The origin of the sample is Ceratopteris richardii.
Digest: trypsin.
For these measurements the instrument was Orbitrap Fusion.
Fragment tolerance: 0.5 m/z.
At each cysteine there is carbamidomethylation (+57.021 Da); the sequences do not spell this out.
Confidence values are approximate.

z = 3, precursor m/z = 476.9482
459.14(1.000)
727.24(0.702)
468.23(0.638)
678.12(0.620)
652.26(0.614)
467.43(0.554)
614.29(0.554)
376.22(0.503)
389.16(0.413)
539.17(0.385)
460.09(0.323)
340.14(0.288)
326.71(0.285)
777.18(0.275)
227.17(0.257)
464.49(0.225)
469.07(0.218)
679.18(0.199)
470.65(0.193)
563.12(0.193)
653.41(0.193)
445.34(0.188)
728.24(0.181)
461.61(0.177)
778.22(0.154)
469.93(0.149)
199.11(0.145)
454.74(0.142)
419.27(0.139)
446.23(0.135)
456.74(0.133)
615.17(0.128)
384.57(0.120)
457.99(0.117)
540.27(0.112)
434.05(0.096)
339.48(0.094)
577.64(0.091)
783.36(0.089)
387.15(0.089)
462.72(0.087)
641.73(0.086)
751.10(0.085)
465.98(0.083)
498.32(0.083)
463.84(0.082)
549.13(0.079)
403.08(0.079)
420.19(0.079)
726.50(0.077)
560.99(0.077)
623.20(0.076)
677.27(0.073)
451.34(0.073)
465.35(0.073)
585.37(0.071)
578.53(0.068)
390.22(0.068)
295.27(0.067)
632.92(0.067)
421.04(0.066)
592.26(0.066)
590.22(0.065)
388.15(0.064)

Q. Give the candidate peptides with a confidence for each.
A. KLPSILVDETSVK - 99%

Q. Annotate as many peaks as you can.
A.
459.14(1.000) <n/a>
727.24(0.702) <n/a>
468.23(0.638) <n/a>
678.12(0.620) <y6>
652.26(0.614) <b6>
467.43(0.554) <n/a>
614.29(0.554) <n/a>
376.22(0.503) <b7^2>
389.16(0.413) <y7^2>
539.17(0.385) <b5>
460.09(0.323) <n/a>
340.14(0.288) <n/a>
326.71(0.285) <b6^2>
777.18(0.275) <y7>
227.17(0.257) <n/a>
464.49(0.225) <n/a>
469.07(0.218) <n/a>
679.18(0.199) <y6+i>
470.65(0.193) <n/a>
563.12(0.193) <y5>
653.41(0.193) <b6+i>
445.34(0.188) <n/a>
728.24(0.181) <n/a>
461.61(0.177) <n/a>
778.22(0.154) <y7+i>
469.93(0.149) <n/a>
199.11(0.145) <n/a>
454.74(0.142) <n/a>
419.27(0.139) <n/a>
446.23(0.135) <n/a>
456.74(0.133) <n/a>
615.17(0.128) <n/a>
384.57(0.120) <n/a>
457.99(0.117) <n/a>
540.27(0.112) <b5+i>
434.05(0.096) <y4>
339.48(0.094) <y6^2>
577.64(0.091) <n/a>
783.36(0.089) <n/a>
387.15(0.089) <n/a>
462.72(0.087) <n/a>
641.73(0.086) <b12^2 or y12-H2O^2>
751.10(0.085) <n/a>
465.98(0.083) <n/a>
498.32(0.083) <b9^2>
463.84(0.082) <n/a>
549.13(0.079) <n/a>
403.08(0.079) <n/a>
420.19(0.079) <n/a>
726.50(0.077) <n/a>
560.99(0.077) <n/a>
623.20(0.076) <n/a>
677.27(0.073) <n/a>
451.34(0.073) <n/a>
465.35(0.073) <n/a>
585.37(0.071) <n/a>
578.53(0.068) <n/a>
390.22(0.068) <n/a>
295.27(0.067) <n/a>
632.92(0.067) <n/a>
421.04(0.066) <n/a>
592.26(0.066) <b11^2>
590.22(0.065) <n/a>
388.15(0.064) <n/a>

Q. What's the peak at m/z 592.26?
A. Peak m/z 592.26 -> b11^2: the first 11 residues (KLPSILVDETS), charge 2+.

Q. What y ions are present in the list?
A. y4, y5, y6 and y7.

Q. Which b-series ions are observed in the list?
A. b5, b6, b7, b9 and b11.

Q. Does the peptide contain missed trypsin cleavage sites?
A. n = 1; after K1.